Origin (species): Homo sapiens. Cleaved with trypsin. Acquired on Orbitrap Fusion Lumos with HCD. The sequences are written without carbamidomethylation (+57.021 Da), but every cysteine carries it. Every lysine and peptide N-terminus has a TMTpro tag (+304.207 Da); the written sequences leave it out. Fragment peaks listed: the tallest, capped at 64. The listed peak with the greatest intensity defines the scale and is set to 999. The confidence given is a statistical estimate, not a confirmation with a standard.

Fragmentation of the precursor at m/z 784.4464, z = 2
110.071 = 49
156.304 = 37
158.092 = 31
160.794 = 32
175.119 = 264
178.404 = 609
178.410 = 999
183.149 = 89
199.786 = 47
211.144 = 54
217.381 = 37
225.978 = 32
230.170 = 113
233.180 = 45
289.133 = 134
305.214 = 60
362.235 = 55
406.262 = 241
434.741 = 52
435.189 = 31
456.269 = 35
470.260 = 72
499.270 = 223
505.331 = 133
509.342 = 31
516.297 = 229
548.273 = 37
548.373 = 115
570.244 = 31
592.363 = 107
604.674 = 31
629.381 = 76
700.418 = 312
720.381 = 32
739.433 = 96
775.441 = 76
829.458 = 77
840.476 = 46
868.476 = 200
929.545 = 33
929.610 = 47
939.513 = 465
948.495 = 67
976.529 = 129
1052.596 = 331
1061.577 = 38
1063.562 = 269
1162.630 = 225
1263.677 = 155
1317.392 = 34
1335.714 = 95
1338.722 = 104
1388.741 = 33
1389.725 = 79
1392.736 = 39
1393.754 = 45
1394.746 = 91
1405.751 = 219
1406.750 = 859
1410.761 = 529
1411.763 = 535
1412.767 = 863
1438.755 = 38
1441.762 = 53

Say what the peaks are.
175.119 y(1), 516.297 y(4), 629.381 y(5), 700.418 y(6), 829.458 y(7), 976.529 y(8), 1063.562 y(9), 1162.630 y(10), 406.262 b(1), 505.331 b(2), 592.363 b(3), 739.433 b(4), 868.476 b(5), 939.513 b(6), 1052.596 b(7), 158.092 y(1)-17, 289.133 y(2)-17, 499.270 y(4)-17, 840.476 a(5), 775.441 precursor-18^2, 435.189 SFEA internal, 305.214 tag ion

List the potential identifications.
- TVSFEALPIMR, confident, 99%

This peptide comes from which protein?
Serine/threonine-protein phosphatase 6 regulatory ankyrin repeat subunit A (ANKRD28, O15084), residues 1009 to 1019.

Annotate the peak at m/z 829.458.
The ion observed at m/z 829.458 is y(7). It represents the last 7 residues (EALPIMR), charge 1+.

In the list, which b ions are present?
b1, b2, b3, b4, b5, b6 and b7.

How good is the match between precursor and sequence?
The calculated m/z is 784.4455, so the error is +1.2 ppm.